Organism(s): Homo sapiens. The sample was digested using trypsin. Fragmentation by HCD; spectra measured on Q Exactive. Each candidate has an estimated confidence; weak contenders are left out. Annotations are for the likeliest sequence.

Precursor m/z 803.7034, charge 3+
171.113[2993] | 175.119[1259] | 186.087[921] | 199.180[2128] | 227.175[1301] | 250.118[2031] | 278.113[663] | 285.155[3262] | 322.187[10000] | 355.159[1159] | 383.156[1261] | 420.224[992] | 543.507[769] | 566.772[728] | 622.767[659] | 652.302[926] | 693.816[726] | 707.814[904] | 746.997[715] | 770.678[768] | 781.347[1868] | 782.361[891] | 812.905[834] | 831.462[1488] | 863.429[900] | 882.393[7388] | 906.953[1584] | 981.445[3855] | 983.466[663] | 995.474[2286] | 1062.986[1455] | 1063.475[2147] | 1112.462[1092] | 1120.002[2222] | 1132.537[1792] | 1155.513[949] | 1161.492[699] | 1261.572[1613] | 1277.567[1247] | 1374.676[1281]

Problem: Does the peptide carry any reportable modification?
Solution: Yes, this peptide has methylthio (MMTS) blocking on C5.

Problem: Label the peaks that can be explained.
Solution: 175.119 [y1 +R], 322.187 [y2 +F], 781.347 [y6], 882.393 [y7 +T], 995.474 [y8 +I], 1132.537 [y9 +H], 566.772 [y9++], 1261.572 [y10 +E], 1374.676 [y11 +L], 812.905 [y13++ +HL], 863.429 [y14++ +T], 906.953 [y15++ +S], 981.445 [y16++ +C[+45.9877]], 1062.986 [y17++ +Y], 1120.002 [y18++ +N], 746.997 [y18+++], 1155.513 [y19++ +A], 770.678 [y19+++], 171.113 [b2 +VA], 285.155 [b3 +N], 1277.567 [b11], 707.814 [b12++ +H], 186.087 [int AN], 199.180 [int LL-CO], 227.175 [int LL], 250.118 [int NY-CO], 278.113 [int NY]

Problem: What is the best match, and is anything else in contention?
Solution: VANYC[+45.9877]STHLLEHITTNEDFR (99%)